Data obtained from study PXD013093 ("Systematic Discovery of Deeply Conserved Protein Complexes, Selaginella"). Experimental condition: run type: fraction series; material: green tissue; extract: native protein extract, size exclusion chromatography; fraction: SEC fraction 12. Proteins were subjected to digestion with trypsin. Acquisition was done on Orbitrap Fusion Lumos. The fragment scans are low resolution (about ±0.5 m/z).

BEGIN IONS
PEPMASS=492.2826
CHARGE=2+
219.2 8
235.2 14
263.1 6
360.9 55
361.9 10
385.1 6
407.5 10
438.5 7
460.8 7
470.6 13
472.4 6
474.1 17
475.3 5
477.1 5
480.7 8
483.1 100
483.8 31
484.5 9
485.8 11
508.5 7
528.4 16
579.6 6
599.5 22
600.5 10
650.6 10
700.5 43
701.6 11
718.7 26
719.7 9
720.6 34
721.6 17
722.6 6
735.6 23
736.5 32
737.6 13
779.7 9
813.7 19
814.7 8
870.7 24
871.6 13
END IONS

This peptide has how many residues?
Length: 9 residues.

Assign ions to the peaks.
mz,ion
483.1,p-H2O^2+
700.5,y(6)
870.7,y(8)
599.5,y(5)
813.7,y(7)
528.4,y(4)
871.6,y(8) M+1
701.6,y(6) M+1
407.5,y(7)^2+
600.5,y(5) M+1
814.7,y(7) M+1
438.5,b(5)-H2O

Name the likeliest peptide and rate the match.
IGLTAFFSK, probability 0.99

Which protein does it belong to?
Vesicle tethering protein Uso1/P115-like head domain-containing protein (SELMODRAFT_437327, D8QQ72), residues 641 to 649; it is shared, with other genes numbering 1.